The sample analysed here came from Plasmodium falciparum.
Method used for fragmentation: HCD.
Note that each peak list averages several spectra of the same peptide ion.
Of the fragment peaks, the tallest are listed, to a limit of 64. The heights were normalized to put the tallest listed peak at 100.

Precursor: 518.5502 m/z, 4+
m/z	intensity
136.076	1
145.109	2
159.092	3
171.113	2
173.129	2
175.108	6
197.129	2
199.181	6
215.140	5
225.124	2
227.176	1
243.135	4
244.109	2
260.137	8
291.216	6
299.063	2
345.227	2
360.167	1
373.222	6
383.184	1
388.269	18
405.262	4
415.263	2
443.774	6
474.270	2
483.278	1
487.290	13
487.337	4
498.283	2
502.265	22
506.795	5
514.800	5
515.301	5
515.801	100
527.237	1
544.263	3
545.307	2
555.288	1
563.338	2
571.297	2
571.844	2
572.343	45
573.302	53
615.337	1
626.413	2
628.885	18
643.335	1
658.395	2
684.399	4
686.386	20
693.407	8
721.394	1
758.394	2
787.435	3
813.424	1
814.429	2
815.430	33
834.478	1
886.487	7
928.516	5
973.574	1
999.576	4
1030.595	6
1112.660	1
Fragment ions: cleaved tag at 145.109; imm(W) at 159.092; internal-IG at 171.113; internal-VP at 197.129; internal-LI-CO at 199.181; internal-IE-CO at 215.140; internal-IE-H2O at 225.124; internal-LI at 227.176; internal-IE at 243.135; internal-GW at 244.109; b_1 at 260.137; y_1 at 291.216; a_2 at 345.227; b_2 at 373.222; y_2 at 388.269; y_5 2+ at 415.263; y_6 2+ at 443.774; a_3 at 474.270; y_7 2+ at 487.290; y_3 at 487.337; b_3 at 502.265; y_8-H2O 2+ at 506.795; y_8 2+ at 515.801; a_4 at 545.307; b_4-H2O at 555.288; y_9-H2O 2+ at 563.338; y_9 2+ at 572.343; b_4 at 573.302; y_4-NH3 at 626.413; y_10 2+ at 628.885; a_5 at 658.395; y_11-H2O 2+ at 684.399; b_5 at 686.386; y_11 2+ at 693.407; a_6 at 787.435; b_6 at 815.430; b_7 at 928.516; y_7 at 973.574; y_8 at 1030.595
Plausible peptides:
* [iTRAQ4plex]-DIEALELIGSGWRVPK[iTRAQ4plex] (0.99)
Molecular formula: C89[13C]6H155N23[15N]2O26
Theoretical neutral mass: 2070.1717 Da
Backbone bonds with an ion: 14 of 15